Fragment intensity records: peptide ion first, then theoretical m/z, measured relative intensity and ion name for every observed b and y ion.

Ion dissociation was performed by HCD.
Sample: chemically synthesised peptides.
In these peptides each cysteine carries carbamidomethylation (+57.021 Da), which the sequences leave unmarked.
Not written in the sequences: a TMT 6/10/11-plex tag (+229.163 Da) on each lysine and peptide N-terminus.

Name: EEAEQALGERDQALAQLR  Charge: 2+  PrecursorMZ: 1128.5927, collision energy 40
175.1190	86	y1
288.2030	15	y2
359.2128	43	b1
488.2554	55	b2
559.2925	32	b3
600.3828	14	y5
671.4199	14	y6
688.3351	45	b4
729.3571	14	b11++
784.9288	12	y14++
799.4785	100	y7
816.3937	52	b5
828.9050	14	b13++
884.9686	14	y16++
885.4470	33	b14++
887.4308	57	b6
914.5054	23	y8
920.9656	16	b15++
949.4899	11	y17++
984.9949	13	b16++
1000.5148	46	b7
1070.6066	8	y9
1186.5789	13	b9
1457.7069	21	b11

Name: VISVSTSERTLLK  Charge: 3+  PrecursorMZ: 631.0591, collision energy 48
329.2386	100	b1
376.2757	79	y1
430.3000	7	y5++
442.3227	42	b2
489.3598	49	y2
529.3547	65	b3
538.3373	2	y7++
588.8611	2	y8++
594.8429	2	b9++
602.4438	17	y3
628.4232	21	b4
703.4915	18	y4
715.4551	16	b5
725.4274	2	y11++
781.9694	3	y12++
816.5028	6	b6
903.5349	3	b7
1032.5775	4	b8
1263.7469	2	y9
1449.8474	2	y11

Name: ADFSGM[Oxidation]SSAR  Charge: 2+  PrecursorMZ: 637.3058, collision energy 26
175.1190	32	y1
246.1561	4	y2
301.2073	20	b1
333.1881	7	y3
416.2343	100	b2
420.2201	7	y4
563.3027	7	b3
624.2770	4	y6
650.3347	7	b4
707.3562	7	b5
711.3090	10	y7
854.3916	13	b6
858.3774	70	y8
941.4236	10	b7
973.4044	14	y9
1028.4557	11	b8
1099.4928	15	b9

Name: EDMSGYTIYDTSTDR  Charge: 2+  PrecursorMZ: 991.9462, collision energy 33
175.1190	56	y1
290.1459	4	y2
359.2128	27	b1
474.2397	63	b2
478.2256	4	y4
579.2733	100	y5
605.2802	15	b3
692.3123	16	b4
694.3002	6	y6
749.3337	16	b5
857.3635	13	y7
912.3970	30	b6
970.4476	17	y8
1013.4447	37	b7
1071.4952	5	y9
1126.5288	22	b8
1234.5586	5	y10
1289.5922	9	b9
1291.5801	11	y11
1378.6121	14	y12
1404.6190	32	b10
1509.6526	17	y13
1624.6796	5	y14
1808.7734	11	b14

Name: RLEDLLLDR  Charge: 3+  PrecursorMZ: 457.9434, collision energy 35
175.1190	69	y1
193.6393	10	b1++
258.6606	1	y4++
290.1459	8	y2
314.7026	17	b3++
315.2027	5	y5++
372.2161	100	b4++
372.7162	31	y6++
386.2713	2	b1
403.2299	32	y3
428.7581	27	b5++
485.3002	31	b6++
516.3140	30	y4
541.8422	10	b7++
599.3557	34	b8++
628.3979	1	b3
629.3981	36	y5
743.4249	9	b4
744.4250	13	y6
856.5090	8	b5
873.4677	3	y7
969.5930	8	b6
986.5517	4	y8

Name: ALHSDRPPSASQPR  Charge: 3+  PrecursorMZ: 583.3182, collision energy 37
175.1190	23	y1
272.1717	17	y2
276.1788	15	b3++
301.2073	25	b1
371.6957	12	y7++
377.2083	10	b5++
414.2914	34	b2
420.2221	27	y8++
455.2588	52	b6++
487.2623	8	y4
498.2727	61	y9++
551.3503	13	b3
599.3022	9	y11++
645.3315	16	y6
667.8316	18	y12++
674.8622	15	b11++
724.3737	21	y13++
738.8915	30	b12++
742.3842	44	y7
753.4092	29	b5
839.4370	100	y8

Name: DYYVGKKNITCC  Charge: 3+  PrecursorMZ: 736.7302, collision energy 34
179.0485	25	y1
339.0791	38	y2
345.1971	100	b1
440.1268	9	y3
508.2605	42	b2
592.8394	14	b6++
671.3238	58	b3
691.3884	8	y7++
719.8992	20	y8++
769.4333	18	y9++
770.3922	32	b4
827.4137	11	b5
828.4899	23	b8++
850.9650	13	y10++
885.0319	7	b9++
932.4967	28	y11++
935.5557	8	b10++
1024.5117	15	y6
1438.7910	4	y8

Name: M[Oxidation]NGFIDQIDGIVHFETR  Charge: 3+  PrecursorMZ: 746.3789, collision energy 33
175.1190	28	y1
276.1666	59	y2
345.1719	47	y5++
377.2056	11	b1
394.7061	20	y6++
405.2092	25	y3
479.7589	53	y8++
537.2723	16	y9++
548.2700	28	b3
552.2776	56	y4
593.8144	14	y10++
657.8437	8	y11++
689.3365	95	y5
695.3384	100	b4
788.4050	77	y6
808.4225	59	b5
901.4890	12	y7
923.4494	44	b6
958.5105	66	y8
981.4850	11	b15++
1051.5081	44	b7
1073.5375	97	y9
1186.6215	23	y10
1336.6405	9	b10